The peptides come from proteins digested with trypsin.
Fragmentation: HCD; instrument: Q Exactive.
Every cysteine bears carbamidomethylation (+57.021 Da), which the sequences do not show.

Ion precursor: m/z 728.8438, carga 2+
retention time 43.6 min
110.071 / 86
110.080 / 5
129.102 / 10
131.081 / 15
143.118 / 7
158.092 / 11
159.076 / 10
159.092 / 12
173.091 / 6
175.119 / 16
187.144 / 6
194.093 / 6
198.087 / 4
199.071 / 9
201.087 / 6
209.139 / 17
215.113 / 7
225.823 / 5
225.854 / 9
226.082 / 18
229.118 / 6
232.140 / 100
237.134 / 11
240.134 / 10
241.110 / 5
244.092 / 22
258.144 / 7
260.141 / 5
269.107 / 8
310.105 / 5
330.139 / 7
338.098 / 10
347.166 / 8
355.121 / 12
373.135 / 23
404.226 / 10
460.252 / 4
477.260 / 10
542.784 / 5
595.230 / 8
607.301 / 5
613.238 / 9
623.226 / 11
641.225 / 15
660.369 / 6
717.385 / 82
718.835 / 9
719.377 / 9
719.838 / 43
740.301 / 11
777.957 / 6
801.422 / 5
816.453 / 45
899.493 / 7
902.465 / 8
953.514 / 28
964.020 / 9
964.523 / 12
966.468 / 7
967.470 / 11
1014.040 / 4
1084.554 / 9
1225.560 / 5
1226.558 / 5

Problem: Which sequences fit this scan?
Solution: ENEMHVGSLLN[Deamidated]GR 99%

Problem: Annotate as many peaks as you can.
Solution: 232.14 (y2), 110.07 (imm H), 717.39 (y7), 816.45 (y8), 719.84 (prec-H2O²⁺), 953.51 (y9), 373.14 (b3), 244.09 (b2), 226.08 (b2-H2O), 209.14 (internal HV-CO), 175.12 (y1), 641.23 (b5), 355.12 (b3-H2O), 740.30 (b6), 237.13 (internal HV), 158.09 (y1-NH3), 623.23 (b5-H2O), 240.13 (internal GSL-H2O), 477.26 (y9²⁺), 613.24 (a5), 1084.55 (y10), 347.17 (y3), 269.11 (internal MH), 258.14 (internal GSL), 215.11 (y2-NH3), 330.14 (y3-NH3), 229.12 (internal LN[Deamidated]), 660.37 (y6), 1226.56 (b11 isotope), 241.11 (internal MH-CO), 1225.56 (b11), 607.30 (y11²⁺), 542.78 (y10²⁺), 460.25 (y4)

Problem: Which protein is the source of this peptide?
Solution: AT-rich interactive domain-containing protein 2 (ARID2, Q68CP9), residues 1285 to 1297.

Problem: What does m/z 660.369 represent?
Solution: m/z 660.369 is due to y6, that is, the last 6 residues (SLLNGR), charge 1+.

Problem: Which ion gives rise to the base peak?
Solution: Peak at m/z 232.140, assigned y2: the last 2 residues (GR), charge 1+.